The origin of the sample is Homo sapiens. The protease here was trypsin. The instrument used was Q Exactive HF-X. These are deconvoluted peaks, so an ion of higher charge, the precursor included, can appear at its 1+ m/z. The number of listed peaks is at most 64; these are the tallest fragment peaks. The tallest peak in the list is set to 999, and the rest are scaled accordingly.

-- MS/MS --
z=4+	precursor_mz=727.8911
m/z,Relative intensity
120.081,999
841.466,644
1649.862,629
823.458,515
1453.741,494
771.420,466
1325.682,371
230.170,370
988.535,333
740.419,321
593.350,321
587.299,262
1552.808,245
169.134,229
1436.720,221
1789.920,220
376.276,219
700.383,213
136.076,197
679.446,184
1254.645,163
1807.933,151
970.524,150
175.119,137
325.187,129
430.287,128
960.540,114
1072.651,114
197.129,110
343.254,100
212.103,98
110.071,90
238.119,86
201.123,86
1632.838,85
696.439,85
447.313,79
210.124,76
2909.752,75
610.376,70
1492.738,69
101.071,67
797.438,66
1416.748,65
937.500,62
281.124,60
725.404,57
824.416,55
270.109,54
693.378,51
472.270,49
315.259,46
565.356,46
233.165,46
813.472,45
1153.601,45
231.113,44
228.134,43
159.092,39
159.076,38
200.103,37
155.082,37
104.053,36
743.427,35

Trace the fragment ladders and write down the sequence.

The 4+ precursor at m/z 727.8911 corresponds to a neutral mass of 2907.535 Da.

y series, reading in from the C-terminus, initial value water plus a proton (19.018):
y1 175.119: +156.101 = R
y3 679.446: +504.327 = a gap (could be F + K(+229.16), in either order)
y ion 1153.601: +474.155 = residues left unassigned
y ion 1254.645: +101.044 = T
y ion 1325.682: +71.037 = A
y ion 1453.741: +128.059 = Q
y ion 1552.808: +99.067 = V
y ion 1649.862: +97.054 = P
y ion 1807.933: +158.071 = a gap (could be A + S, or G + T, in either order)
What remains between the final y ion and the whole peptide (MH+)? 1100.61 = residues left unassigned

In the b series, reading runs from the N-terminus and begins at a proton (1.007):
b1 343.254: +342.247 = L/I with the terminal +229.16
b2 430.287: +87.033 = S
b3 593.350: +163.063 = Y
b4 740.419: +147.069 = F
b5 841.466: +101.047 = T
b6 988.535: +147.069 = F

The complement of y 1807.933 lies 113.08 from b 988.535: L/I

The steps fix [TMT6plex]-LSYFTFL[158.071 Da]PVQAT[474.155 Da][504.327 Da]R, where a mass stands for residues that they leave open. I and L are not distinguished.

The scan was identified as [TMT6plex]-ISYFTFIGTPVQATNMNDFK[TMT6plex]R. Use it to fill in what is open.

GT weighs 158.069, for the gap of 158.071.
NMND weighs 474.153, for the gap of 474.155.
FK[TMT6plex] weighs 504.326, for the gap of 504.327.
Peptide mass: 2907.536 Da (calculated).

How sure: almost certain
Peaks accounted for: 175.119 (y1); 679.446 (y3); 1153.601 (y7); 1254.645 (y8); 1325.682 (y9); 1453.741 (y10); 1552.808 (y11); 1649.862 (y12); 1807.933 (y14); 343.254 (b1); 430.287 (b2); 593.350 (b3); 740.419 (b4); 841.466 (b5); 988.535 (b6); 1436.720 (y10-NH3); 1632.838 (y12-NH3); 1789.920 (y14-H2O); 823.458 (b5-H2O); 970.524 (b6-H2O); 315.259 (a1); 565.356 (a3); 813.472 (a5); 960.540 (a6); 159.076 (int GT); 169.134 (int PV-CO); 197.129 (int PV); 200.103 (int QA); 228.134 (int VQ); 325.187 (int PVQ); 101.071 (imm. Q); 104.053 (imm. M); 120.081 (imm. F); 136.076 (imm. Y); 230.170 (tag ion)